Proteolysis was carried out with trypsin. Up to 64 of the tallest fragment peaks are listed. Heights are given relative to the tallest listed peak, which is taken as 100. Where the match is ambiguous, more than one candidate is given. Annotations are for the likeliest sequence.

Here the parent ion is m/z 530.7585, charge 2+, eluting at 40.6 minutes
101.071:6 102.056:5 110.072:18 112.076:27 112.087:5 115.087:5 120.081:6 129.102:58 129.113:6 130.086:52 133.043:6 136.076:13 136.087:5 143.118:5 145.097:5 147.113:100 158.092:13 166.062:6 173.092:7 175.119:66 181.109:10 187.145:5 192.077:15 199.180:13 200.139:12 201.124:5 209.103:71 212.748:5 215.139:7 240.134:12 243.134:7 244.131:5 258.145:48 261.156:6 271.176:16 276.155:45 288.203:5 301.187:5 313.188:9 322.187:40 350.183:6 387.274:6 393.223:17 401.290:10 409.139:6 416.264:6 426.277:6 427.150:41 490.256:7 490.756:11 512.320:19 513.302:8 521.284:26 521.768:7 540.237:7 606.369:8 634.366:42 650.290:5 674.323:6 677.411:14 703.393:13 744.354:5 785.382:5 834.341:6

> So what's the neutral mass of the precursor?
M = (m/z − 1.00728) × 2 = 1059.502 Da.

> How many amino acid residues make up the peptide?
It contains 9 residues.

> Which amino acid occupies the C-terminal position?
That is lysine (K).

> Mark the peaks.
101.07: immonium Q, 102.06: immonium E, 110.07: immonium H, 129.10: y(1)-H2O, 130.09: y(1)-NH3, 147.11: y(1), 181.11: a(2), 209.10: b(2), 258.15: y(2)-H2O, 276.16: y(2), 313.19: internal IAQ, 322.19: b(3), 393.22: b(4), 409.14: y(3)-H2O, 427.15: y(3), 521.28: b(5), 540.24: y(4), 606.37: a(6), 634.37: b(6)

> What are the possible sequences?
AHIAQLC[+47.9847]EK
P(correct): 90%
Lower-ranked matches: nothing close

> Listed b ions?
b2, b3, b4, b5 and b6.